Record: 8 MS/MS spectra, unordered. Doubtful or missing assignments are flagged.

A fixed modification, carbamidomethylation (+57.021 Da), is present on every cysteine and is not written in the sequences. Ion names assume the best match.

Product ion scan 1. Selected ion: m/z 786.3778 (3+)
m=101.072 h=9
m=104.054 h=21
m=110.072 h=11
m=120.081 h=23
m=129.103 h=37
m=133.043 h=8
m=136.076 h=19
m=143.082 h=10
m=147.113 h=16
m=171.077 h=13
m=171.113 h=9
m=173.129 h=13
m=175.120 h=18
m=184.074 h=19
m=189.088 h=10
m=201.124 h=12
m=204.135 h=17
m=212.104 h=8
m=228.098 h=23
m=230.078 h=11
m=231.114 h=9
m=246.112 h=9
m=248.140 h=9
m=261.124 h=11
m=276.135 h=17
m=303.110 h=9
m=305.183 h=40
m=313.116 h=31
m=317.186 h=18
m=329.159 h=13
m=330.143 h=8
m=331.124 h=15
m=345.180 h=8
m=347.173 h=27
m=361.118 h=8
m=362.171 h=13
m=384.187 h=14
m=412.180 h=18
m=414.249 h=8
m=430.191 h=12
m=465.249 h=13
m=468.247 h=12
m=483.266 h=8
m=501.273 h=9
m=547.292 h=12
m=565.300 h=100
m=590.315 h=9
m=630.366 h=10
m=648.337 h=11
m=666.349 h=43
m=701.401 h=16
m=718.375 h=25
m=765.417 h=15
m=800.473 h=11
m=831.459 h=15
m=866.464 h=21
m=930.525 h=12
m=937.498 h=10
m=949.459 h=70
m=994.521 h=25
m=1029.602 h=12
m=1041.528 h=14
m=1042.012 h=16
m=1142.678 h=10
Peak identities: 104.054: immonium M | 129.103: y1-H2O | 133.043: immonium C(cam) | 136.076: immonium Y | 143.082: internal AA | 147.113: y1 | 171.077: b2-H2O | 173.129: internal TV-CO | 189.088: b2 | 201.124: internal TV | 204.135: y2 | 228.098: b3-H2O | 246.112: b3 | 261.124: internal PY | 305.183: y3 | 345.180: b4 | 361.118: internal AEC | 362.171: internal TPY | 384.187: b5-H2O | 468.247: y4 | 501.273: b6 | 547.292: y5-H2O | 565.300: y5 | 648.337: y6-H2O | 666.349: y6 | 765.417: y7 | 866.464: y8 | 937.498: y9 | 994.521: y10
Putative peptide: STGVGVIAECAAN[Deamidated]MGATVTPYTGK via the M+1 peak [75%]; alternatively STGVGVIAECAANMGATVTPYTGK via the M+2 peak [15%]

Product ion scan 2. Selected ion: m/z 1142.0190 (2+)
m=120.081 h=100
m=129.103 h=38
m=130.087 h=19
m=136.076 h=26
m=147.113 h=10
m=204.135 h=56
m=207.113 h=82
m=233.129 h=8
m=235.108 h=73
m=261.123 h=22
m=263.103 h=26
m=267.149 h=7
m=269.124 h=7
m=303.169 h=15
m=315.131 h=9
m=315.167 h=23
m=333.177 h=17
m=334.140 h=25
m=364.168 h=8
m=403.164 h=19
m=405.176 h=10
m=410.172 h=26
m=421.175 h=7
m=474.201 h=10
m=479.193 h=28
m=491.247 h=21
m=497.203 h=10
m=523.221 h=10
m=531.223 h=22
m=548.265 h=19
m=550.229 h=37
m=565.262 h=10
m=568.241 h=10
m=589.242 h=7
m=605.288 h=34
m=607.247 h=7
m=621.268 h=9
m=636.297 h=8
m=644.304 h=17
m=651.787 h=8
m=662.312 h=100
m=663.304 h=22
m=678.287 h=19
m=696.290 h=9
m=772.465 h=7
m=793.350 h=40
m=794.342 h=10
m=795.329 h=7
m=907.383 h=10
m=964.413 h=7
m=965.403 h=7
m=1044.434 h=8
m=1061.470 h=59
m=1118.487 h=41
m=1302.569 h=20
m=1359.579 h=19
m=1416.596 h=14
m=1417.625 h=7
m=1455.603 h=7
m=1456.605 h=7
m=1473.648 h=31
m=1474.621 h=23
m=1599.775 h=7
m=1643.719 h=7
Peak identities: 120.081: immonium F | 129.103: y1-H2O | 130.087: y1-NH3 | 147.113: y1 | 204.135: y2 | 207.113: a2 | 235.108: b2 | 263.103: internal FD | 269.124: internal PGN | 315.131: internal DAAG | 315.167: y3-H2O | 333.177: y3 | 334.140: internal FDA | 364.168: b3-H2O | 405.176: internal FDAA | 410.172: internal FFD | 479.193: b4-H2O | 491.247: y5 | 497.203: b4 | 548.265: y6 | 550.229: b5-H2O | 568.241: b5 | 605.288: y7 | 621.268: b6-H2O | 644.304: y8-H2O | 651.787: y15^2 | 662.312: y8 | 678.287: b7-H2O | 696.290: b7 | 793.350: y9 | 907.383: y10 | 964.413: y11 | 1044.434: y12-NH3 | 1061.470: y12 | 1118.487: y13 | 1302.569: y15 | 1359.579: y16 | 1416.596: y17 | 1455.603: y18-H2O | 1456.605: y18-NH3 | 1473.648: y18 | 1643.719: y20
Putative peptide: SFFDAAGLGGGPSGPGNMGGGGTEGK via the M+1 peak [99%]
Theoretical neutral mass: 2281.0070 Da
Cleavages seen: 21 of 25
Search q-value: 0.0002
Order taken from the database: S1-F2, F3-D4, P12-S13, G22-T23

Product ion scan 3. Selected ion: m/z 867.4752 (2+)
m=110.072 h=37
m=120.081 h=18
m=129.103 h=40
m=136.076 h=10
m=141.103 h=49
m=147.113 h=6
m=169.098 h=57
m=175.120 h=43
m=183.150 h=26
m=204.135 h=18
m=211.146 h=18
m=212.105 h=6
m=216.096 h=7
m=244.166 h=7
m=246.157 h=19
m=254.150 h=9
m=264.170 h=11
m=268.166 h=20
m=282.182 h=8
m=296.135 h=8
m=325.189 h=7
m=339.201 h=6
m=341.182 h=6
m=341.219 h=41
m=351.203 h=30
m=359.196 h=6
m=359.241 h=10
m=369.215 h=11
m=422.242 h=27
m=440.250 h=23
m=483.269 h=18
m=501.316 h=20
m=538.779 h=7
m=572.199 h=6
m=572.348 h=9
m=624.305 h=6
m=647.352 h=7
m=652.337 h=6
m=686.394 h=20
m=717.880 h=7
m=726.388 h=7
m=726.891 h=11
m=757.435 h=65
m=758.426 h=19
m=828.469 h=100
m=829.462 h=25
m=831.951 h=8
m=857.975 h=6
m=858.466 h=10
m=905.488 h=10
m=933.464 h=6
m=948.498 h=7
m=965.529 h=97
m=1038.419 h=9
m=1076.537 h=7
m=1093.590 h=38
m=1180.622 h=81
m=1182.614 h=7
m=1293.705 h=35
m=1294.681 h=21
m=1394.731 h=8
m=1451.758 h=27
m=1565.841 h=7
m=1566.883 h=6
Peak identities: 110.072: immonium H | 141.103: a2 | 169.098: b2 | 175.120: y1 | 183.150: internal PI-CO | 211.146: internal PI | 246.157: y2 | 264.170: b3-H2O | 268.166: internal PIG | 282.182: b3 | 339.201: b4 | 359.196: internal GTLS | 359.241: y3 | 369.215: internal PIGT | 422.242: b5-H2O | 440.250: b5 | 483.269: y10^2 | 501.316: y5 | 538.779: y11-NH3^2 | 572.348: y6 | 647.352: y13^2 | 652.337: b14^2 | 686.394: y7 | 717.880: y15-NH3^2 | 726.388: y15^2 | 726.891: y15^2 M+1 | 757.435: y8 | 828.469: y9 | 857.975: prec-H2O^2 | 858.466: prec-NH3^2 | 905.488: b9 | 948.498: y10-NH3 | 965.529: y10 | 1093.590: y11 | 1180.622: y12 | 1293.705: y13 | 1394.731: y14 | 1451.758: y15
Putative peptide: APIGTLSQHAANAAALAR via the M+1 peak [99%]
Theoretical neutral mass: 1731.9380 Da
Cleavages seen: 16 of 17
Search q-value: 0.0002
Order taken from the database: A1-P2

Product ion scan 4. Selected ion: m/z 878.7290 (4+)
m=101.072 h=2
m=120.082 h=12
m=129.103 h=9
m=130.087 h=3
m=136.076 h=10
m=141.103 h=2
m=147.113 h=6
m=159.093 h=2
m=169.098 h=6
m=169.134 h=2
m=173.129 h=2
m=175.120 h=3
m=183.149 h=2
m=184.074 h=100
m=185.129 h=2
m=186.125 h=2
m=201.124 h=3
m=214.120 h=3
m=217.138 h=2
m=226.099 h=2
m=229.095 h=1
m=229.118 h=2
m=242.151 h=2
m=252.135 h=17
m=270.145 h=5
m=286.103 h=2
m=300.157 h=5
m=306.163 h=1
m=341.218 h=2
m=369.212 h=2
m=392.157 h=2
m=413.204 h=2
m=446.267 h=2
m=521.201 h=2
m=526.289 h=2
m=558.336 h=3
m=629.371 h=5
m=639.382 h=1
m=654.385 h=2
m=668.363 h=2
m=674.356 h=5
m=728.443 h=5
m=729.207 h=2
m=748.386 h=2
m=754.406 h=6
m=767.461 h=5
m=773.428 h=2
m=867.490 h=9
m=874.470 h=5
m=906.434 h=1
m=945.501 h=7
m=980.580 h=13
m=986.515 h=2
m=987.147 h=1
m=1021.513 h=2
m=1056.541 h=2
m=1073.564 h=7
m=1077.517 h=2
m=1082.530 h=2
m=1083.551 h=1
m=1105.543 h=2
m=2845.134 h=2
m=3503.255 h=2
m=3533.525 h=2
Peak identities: 101.072: immonium Q | 120.082: immonium F | 129.103: y1-H2O | 130.087: y1-NH3 | 147.113: y1 | 159.093: immonium W | 186.125: a2 | 214.120: b2 | 252.135: internal PAT-H2O | 270.145: internal PAT | 369.212: internal PATV | 413.204: internal PSID | 526.289: b5 | 639.382: b6 | 674.356: y5 | 754.406: b7 | 773.428: y6 | 867.490: b8 | 874.470: y7 | 945.501: y8 | 980.580: b9 | 1056.541: y9-NH3 | 1073.564: y9
Putative peptide: NVKPSIDLLPATVLADSTFLNNLQATVNNWIK via the M+2 peak [50%]; alternatively NVKPSIDLLPATVLADSTFLN[Deamidated]NLQATVNNWIK via the M+1 peak [20%]; alternatively NVKPSIDLLPATVLADSTFLNN[Deamidated]LQATVNNWIK via the M+1 peak [20%]

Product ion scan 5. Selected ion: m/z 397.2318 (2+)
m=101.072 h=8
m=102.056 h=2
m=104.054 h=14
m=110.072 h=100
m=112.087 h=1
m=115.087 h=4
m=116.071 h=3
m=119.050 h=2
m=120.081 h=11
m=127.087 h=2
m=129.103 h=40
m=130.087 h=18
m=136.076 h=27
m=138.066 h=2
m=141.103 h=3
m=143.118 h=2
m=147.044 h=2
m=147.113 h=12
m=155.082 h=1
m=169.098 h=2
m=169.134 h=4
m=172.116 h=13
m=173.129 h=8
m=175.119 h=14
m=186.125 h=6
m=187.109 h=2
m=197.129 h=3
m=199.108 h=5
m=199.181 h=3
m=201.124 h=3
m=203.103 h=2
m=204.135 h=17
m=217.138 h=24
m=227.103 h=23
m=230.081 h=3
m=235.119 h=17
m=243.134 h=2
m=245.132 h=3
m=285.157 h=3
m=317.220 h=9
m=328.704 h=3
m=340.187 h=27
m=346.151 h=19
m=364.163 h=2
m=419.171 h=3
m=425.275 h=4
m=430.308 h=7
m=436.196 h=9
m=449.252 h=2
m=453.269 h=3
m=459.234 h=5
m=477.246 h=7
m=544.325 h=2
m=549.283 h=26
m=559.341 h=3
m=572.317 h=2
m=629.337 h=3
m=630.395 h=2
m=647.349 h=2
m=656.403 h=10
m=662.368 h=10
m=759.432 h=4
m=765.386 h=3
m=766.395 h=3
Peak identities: 102.056: immonium E | 110.072: immonium H | 129.103: y1-H2O | 130.087: y1-NH3 | 147.113: y1 | 186.125: y2-H2O | 187.109: y2-NH3 | 199.108: internal PE-CO | 204.135: y2 | 227.103: internal PE | 235.119: b2 | 243.134: internal EL | 317.220: y3 | 328.704: y6^2 | 340.187: internal PEL | 346.151: b3-H2O | 364.163: b3 | 430.308: y4 | 449.252: a4 | 453.269: internal PELL | 459.234: b4-H2O | 477.246: b4 | 559.341: y5 | 572.317: b5-H2O | 629.337: b6-H2O | 647.349: b6 | 656.403: y6
Putative peptide: HPELLGK [99%]
Theoretical neutral mass: 792.4494 Da
Mass error: -0.4 ppm
Cleavages seen: 6 of 6
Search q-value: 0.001
Order taken from the database: none

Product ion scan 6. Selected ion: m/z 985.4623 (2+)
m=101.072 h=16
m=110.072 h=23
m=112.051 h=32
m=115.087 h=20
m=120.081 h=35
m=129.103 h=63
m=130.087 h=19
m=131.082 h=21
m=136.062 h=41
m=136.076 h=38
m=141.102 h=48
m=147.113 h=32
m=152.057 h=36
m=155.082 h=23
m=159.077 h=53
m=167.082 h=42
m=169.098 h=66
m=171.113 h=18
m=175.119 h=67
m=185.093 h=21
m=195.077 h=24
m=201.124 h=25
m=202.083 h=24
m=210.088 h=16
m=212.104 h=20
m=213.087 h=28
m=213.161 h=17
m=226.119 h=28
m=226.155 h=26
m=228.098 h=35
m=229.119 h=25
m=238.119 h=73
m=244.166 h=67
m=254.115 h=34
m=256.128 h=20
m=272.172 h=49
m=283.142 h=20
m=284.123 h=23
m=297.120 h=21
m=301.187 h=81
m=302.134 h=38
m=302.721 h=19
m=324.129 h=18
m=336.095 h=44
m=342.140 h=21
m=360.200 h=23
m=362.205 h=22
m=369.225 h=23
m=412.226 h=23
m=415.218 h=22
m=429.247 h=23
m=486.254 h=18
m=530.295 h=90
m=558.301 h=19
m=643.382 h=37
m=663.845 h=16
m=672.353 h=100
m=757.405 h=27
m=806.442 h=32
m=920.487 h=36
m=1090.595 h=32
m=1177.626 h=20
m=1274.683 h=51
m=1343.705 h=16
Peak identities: 101.072: immonium Q | 129.103: y1-H2O | 130.087: y1-NH3 | 131.082: a2 | 136.076: immonium Y | 147.113: y1 | 159.077: b2 | 226.155: y2-H2O | 228.098: b3-H2O | 244.166: y2 | 283.142: internal NPA | 301.187: y3 | 336.095: internal PAS[Phospho] | 342.140: b4-H2O | 412.226: y4-NH3 | 429.247: y4 | 530.295: y5 | 643.382: y6 | 672.353: y13-H3PO4^2 | 806.442: y7 | 920.487: y8 | 1090.595: y10 | 1177.626: y11 | 1274.683: y12 | 1343.705: y13-H3PO4
Putative peptide: GTSNPAS[Phospho]PSGLNYITQGPK via the M+1 peak [95%]
Theoretical neutral mass: 1967.8990 Da
Cleavages seen: 12 of 18
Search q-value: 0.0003
Order taken from the database: G1-T2, S3-S7, G10-L11

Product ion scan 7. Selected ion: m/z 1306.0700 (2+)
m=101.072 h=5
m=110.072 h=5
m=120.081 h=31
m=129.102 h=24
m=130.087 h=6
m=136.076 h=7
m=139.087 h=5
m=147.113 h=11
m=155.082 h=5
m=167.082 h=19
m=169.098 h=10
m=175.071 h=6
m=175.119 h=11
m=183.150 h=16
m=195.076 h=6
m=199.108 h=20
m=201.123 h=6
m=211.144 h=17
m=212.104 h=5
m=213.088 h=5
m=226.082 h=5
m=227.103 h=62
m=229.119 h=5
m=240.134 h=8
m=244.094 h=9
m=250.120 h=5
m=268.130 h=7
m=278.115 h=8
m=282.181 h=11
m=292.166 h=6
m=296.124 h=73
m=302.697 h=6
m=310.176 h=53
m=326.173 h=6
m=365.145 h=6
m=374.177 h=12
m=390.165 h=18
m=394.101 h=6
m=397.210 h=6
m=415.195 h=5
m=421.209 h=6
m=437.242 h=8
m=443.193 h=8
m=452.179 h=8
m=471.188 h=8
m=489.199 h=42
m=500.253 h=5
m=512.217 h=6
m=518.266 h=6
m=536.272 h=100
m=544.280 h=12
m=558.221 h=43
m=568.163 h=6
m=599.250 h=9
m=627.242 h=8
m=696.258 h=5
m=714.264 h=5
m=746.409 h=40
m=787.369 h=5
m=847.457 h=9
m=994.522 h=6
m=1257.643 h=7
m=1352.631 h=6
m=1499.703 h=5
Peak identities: 101.072: immonium Q | 120.081: immonium F | 129.102: y1-H2O | 130.087: y1-NH3 | 136.076: immonium Y | 147.113: y1 | 175.071: b2 | 244.094: b3-H3PO4 | 282.181: internal PLA | 292.166: y2-H2O | 310.176: y2 | 326.173: internal DPL | 390.165: internal PEY | 394.101: internal S[Phospho]PE | 397.210: internal DPLA | 421.209: y3-H2O | 437.242: internal PLPE | 489.199: internal PEFD | 518.266: y4-H2O | 536.272: y4 | 544.280: internal PLAFD | 568.163: b5 | 746.409: y6 | 847.457: y7 | 994.522: y8 | 1352.631: y11 | 1499.703: y12
Putative peptide: SSS[Phospho]PEFDPLAFDQDFTPLPEYK via the M+1 peak [85%]; alternatively S[Phospho]SSPEFDPLAFDQDFTPLPEYK via the M+1 peak [10%]
Theoretical neutral mass: 2609.1251 Da
Cleavages seen: 10 of 21
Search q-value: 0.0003
Order taken from the database: S3-E5, F6-A10, D12-D14, P17-L18, P19-E20

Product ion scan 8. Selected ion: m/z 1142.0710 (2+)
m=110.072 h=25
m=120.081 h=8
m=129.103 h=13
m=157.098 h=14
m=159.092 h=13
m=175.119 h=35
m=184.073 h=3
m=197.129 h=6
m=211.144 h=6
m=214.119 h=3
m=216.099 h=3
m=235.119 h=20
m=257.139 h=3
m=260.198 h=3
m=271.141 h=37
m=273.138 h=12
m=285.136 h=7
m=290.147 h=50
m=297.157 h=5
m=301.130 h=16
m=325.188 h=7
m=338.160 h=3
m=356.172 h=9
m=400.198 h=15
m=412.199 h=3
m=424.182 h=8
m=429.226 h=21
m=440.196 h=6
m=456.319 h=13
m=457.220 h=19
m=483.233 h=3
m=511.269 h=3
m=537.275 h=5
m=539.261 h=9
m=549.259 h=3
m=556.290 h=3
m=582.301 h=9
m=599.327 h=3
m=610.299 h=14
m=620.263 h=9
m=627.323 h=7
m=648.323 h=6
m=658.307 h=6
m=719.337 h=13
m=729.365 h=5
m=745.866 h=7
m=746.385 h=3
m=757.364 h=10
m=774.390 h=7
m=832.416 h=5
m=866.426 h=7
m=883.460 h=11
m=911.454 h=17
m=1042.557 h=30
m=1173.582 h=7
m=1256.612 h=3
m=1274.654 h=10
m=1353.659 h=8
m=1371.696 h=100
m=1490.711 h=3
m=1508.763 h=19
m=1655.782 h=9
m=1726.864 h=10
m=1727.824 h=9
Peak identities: 110.072: immonium H | 120.081: immonium F | 129.103: a2 | 157.098: b2 | 159.092: immonium W | 175.119: y1 | 211.144: internal PL | 214.119: internal VN | 216.099: internal SAG | 235.119: internal HP | 257.139: internal FH-CO | 271.141: b3 | 285.136: internal FH | 290.147: y2 | 301.130: internal NW | 356.172: internal AFH | 400.198: internal VNW | 429.226: a4 | 440.196: b4-NH3 | 457.220: b4 | 483.233: internal FHPT | 539.261: b5-NH3 | 556.290: b5 | 599.327: a6 | 610.299: b6-NH3 | 620.263: y6 | 627.323: b6 | 719.337: y7 | 745.866: y14-H2O^2 | 757.364: b7-NH3 | 774.390: b7 | 832.416: y8 | 883.460: a8 | 911.454: b8 | 1042.557: y10 | 1173.582: y11 | 1274.654: y12 | 1371.696: y13 | 1508.763: y14 | 1726.864: y16
Putative peptide: GVNWVAFHPTMPLIVSAGDDR via the M+1 peak [99%]
Theoretical neutral mass: 2281.1314 Da
Cleavages seen: 15 of 20
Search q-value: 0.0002
Order taken from the database: G1-V2, P12-L13, S16-D19

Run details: Derived from Neurospora crassa. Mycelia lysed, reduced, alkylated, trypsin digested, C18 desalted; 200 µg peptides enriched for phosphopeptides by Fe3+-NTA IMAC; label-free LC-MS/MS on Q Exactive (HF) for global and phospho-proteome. The protease used was trypsin.